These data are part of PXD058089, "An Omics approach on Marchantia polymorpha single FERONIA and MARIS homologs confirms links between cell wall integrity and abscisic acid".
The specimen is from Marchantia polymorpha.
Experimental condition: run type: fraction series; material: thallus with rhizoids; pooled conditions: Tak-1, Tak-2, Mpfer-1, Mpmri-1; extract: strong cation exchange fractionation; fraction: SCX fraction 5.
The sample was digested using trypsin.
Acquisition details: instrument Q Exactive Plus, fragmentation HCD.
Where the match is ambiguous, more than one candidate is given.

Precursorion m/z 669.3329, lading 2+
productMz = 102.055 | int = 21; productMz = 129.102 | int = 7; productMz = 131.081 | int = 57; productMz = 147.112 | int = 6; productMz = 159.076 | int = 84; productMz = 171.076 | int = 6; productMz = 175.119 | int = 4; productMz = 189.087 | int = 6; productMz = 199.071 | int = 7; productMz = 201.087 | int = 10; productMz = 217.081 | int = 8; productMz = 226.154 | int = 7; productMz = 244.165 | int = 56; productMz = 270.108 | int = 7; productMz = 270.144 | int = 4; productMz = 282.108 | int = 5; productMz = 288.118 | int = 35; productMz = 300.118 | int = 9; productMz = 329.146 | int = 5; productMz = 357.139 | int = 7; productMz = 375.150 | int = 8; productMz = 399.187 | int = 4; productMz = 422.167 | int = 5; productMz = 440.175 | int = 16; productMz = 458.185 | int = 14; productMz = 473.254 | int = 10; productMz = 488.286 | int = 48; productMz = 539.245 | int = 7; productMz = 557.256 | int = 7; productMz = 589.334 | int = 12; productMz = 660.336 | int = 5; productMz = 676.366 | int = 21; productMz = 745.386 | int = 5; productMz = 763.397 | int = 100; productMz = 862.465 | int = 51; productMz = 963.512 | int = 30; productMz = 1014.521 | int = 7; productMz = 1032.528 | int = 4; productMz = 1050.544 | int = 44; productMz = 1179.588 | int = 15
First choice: SAESTVSSTPFPK
Conf.: firm
Modifications: none; Chemical formula: C58H92N14O22; Theoretical neutral mass: 1336.6511 Da; Mass error: +0.1 ppm; Cleavages seen: 10 of 12; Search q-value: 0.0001; Residues whose order the peaks leave open: S1-A2, P10-F11
Explained peaks: 763.397 = y_7; 159.076 = b_2; 131.081 = a_2; 244.165 = y_2; 862.465 = y_8; 488.286 = y_4; 1050.544 = y_10; 288.118 = b_3; 963.512 = y_9; 676.366 = y_6; 102.055 = imm(E); 1179.588 = y_11; 458.185 = b_5-H2O; 589.334 = y_5; 473.254 = y_9-H2O^2; 201.087 = int AE; 375.150 = b_4; 217.081 = int ES; 199.071 = int ES-H2O; 226.154 = y_2-H2O; 129.102 = y_1-H2O; 270.108 = b_3-H2O; 357.139 = b_4-H2O; 557.256 = b_6-H2O; 171.076 = int ST-H2O; 147.112 = y_1; 189.087 = int ST; 745.386 = y_7-H2O; 1032.528 = y_10-H2O